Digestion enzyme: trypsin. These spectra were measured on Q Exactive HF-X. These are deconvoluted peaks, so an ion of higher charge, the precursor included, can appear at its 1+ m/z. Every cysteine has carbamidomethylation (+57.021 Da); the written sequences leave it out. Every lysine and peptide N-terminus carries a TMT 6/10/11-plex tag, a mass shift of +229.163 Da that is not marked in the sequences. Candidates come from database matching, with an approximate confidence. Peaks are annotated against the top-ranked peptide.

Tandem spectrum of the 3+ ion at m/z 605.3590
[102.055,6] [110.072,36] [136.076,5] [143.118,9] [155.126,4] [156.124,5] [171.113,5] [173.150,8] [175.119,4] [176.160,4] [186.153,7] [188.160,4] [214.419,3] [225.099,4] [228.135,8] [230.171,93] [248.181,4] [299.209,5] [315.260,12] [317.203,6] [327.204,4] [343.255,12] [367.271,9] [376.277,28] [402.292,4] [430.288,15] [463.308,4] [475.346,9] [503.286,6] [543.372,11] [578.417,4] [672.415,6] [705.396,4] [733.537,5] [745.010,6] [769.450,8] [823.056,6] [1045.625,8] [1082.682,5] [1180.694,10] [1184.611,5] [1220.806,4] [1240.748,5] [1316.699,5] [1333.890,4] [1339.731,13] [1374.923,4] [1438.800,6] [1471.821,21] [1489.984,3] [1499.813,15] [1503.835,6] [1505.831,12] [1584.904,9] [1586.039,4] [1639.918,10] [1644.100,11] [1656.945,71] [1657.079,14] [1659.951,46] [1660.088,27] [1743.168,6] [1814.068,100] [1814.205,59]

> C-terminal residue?
K = lysine.

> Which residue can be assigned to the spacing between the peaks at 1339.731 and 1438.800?
The interval measures 99.069 and matches valine (V), residue mass 99.068.

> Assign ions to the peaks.
y1 = 376.277, y2 = 475.346, y4 = 769.450, y6 = 1240.748, y8 = 1471.821, b1 = 343.255, b2 = 503.286, b5 = 1045.625, b7 = 1339.731, b8 = 1438.800, a1 = 315.260, precursor = 1814.068, immonium Y = 136.076, intact tag = 230.171

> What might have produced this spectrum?
- ICANKYMVK | high, 99%

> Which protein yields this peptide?
Ribosomal protein uL16-like (RPL10L, Q96L21), residues 70 to 78; the same sequence is also encoded elsewhere (other genes: 1).

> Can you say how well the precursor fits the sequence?
The mass error is -0.6 ppm, as the calculated m/z is 605.3594.